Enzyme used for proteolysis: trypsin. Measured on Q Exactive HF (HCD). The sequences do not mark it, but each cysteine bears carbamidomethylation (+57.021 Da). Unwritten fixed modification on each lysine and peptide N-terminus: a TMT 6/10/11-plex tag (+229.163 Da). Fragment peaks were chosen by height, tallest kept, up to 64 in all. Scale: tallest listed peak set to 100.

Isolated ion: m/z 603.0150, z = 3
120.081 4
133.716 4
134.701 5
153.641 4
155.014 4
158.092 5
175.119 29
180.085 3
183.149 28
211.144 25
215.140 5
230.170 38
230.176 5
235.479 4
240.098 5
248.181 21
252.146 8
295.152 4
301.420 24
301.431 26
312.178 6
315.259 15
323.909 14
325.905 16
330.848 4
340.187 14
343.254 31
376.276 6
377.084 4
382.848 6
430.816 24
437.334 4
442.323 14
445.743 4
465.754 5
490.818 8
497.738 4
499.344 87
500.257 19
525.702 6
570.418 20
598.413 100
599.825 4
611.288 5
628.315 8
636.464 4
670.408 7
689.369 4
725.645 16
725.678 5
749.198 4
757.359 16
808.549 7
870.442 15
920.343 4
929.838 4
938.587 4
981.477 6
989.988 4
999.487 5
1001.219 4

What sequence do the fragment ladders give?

The precursor, m/z 603.0150 with charge state 3+, has neutral mass 1806.023 Da.

Reading the y ions from the C-terminus, with water plus a proton (19.018) as the start:
y1 175.119: +156.101 = R
y2 312.178: +137.059 = H
y4 500.257: +188.079 = a gap consistent with G + M, or S + T
y5 628.315: +128.058 = Q
y6 757.359: +129.044 = E
y7 870.442: +113.083 = L/I
y8 999.487: +129.045 = E
Subtract the last y ion from the whole peptide (MH+): 807.54 = a stretch of undetermined residues

b-ion series, N-terminus onward, starting at 1.007 (a proton):
b1 343.254: +342.247 = L/I with the terminal +229.16
b2 442.323: +99.069 = V
b3 499.344: +57.021 = G
b4 598.413: +99.069 = V
b6 808.549: +210.136 = a gap consistent with L/I + P

From these steps alone: LVGV(210.136 Da)ELEQ(188.079 Da)HR. Any L could be I.

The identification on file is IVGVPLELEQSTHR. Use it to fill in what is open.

Gap 210.136 -> PL (210.137)
Gap 188.079 -> ST (188.080)
Peptide mass: 1806.020 Da (calculated).

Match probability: 0.99
Identified fragments: 598.413 [b4+]; 499.344 [b3+]; 230.170 [intact tag]; 343.254 [b1+]; 175.119 [y1+]; 183.149 [internal-PL-CO]; 211.144 [internal-PL]; 570.418 [a4+]; 500.257 [y4+]; 757.359 [y6+]; 870.442 [y7+]; 315.259 [a1+]; 442.323 [b2+]; 340.187 [internal-PLE]; 628.315 [y5+]; 808.549 [b6+]; 312.178 [y2+]; 981.477 [y8-H2O+]; 158.092 [y1-NH3+]; 999.487 [y8+]; 611.288 [y5-NH3+]; 295.152 [y2-NH3+]